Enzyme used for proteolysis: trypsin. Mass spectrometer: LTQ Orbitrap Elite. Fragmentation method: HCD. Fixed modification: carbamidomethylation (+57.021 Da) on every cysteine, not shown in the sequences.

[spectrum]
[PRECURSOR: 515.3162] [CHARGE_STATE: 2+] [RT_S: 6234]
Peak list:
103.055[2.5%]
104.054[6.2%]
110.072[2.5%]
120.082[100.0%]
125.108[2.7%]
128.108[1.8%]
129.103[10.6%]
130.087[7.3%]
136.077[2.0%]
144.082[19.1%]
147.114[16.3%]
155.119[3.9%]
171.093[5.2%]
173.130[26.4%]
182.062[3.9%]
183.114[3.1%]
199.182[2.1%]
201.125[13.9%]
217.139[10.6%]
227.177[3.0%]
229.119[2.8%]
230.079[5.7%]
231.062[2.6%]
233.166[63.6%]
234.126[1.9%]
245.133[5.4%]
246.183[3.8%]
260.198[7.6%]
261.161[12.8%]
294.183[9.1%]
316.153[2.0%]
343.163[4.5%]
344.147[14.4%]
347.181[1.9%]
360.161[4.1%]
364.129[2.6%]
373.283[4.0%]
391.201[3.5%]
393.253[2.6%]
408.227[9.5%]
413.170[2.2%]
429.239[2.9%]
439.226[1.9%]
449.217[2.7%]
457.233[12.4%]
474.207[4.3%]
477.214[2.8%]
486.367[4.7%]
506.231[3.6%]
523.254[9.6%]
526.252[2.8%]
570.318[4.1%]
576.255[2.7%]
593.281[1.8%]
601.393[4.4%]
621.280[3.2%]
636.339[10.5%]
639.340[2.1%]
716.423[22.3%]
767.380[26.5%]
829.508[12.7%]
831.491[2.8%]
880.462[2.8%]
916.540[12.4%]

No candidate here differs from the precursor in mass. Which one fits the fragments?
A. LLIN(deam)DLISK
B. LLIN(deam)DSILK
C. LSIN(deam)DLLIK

C
Count the b and y ions that match: 4 for A, 6 for B and 10 for C.

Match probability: 99%
Annotation: y1-H2O 129.103, y1-NH3 130.087, y1 147.114, a2 173.130, b2-H2O 183.114, b2 201.125, y2 260.198, internal SIN(deam) 316.153, internal IN(deam)D 344.147, y3 373.283, b4 429.239, internal IN(deam)DL 457.233, y4 486.367, b5-H2O 526.252, y5 601.393, b6-H2O 639.340, y6 716.423, y7 829.508, y8 916.540